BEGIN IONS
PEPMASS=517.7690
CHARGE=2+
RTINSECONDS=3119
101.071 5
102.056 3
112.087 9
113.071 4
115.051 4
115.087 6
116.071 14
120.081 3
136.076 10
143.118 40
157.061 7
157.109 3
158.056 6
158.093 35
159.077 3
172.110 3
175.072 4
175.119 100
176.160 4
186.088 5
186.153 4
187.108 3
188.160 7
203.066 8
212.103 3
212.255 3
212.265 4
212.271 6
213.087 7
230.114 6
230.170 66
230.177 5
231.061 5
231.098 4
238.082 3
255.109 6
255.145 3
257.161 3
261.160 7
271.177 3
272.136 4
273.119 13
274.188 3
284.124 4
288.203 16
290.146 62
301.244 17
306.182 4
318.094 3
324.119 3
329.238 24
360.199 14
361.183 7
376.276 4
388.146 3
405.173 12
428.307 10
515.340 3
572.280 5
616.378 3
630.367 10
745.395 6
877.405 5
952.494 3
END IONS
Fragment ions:
- 175.119: y1
- 290.146: y2
- 405.173: y3
- 329.238: b1
- 428.307: b2
- 515.340: b3
- 630.367: b4
- 745.395: b5
- 157.109: y1-18
- 158.093: y1-17
- 272.136: y2-18
- 273.119: y2-17
- 388.146: y3-17
- 301.244: a1
- 175.072: int. SD-28
- 187.108: int. VS
- 203.066: int. SD
- 231.061: int. DD
- 318.094: int. SDD
- 112.087: immonium R-17
- 230.170: tag ion
Suggested sequence: (tmt)-VVSDDDR, 99%
Elemental formula: C39[13C]4H72N11[15N]O17 | Monoisotopic mass: 1033.5243 Da | Bond coverage: 6 of 6 | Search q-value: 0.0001 | Protein match: Probable histone-arginine methyltransferase CARMER (Art4, Q9VH48) | Position in protein: 65-71 | Organism: Drosophila melanogaster | Measured neutral mass: 1033.523 Da | Stretches of unproven order: none

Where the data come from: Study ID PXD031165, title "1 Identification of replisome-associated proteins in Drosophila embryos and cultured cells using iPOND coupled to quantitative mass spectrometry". Sample: Drosophila melanogaster. Sample conditions: material: whole embryos; time: 3-5 h after egg laying (post-MZT); extract: iPOND streptavidin pull-down of EdU-labelled nascent chromatin; multiplexed conditions: EdU pulse and thymidine chase replicates. Digestion of the proteins employed trypsin. Fragmentation type: HCD.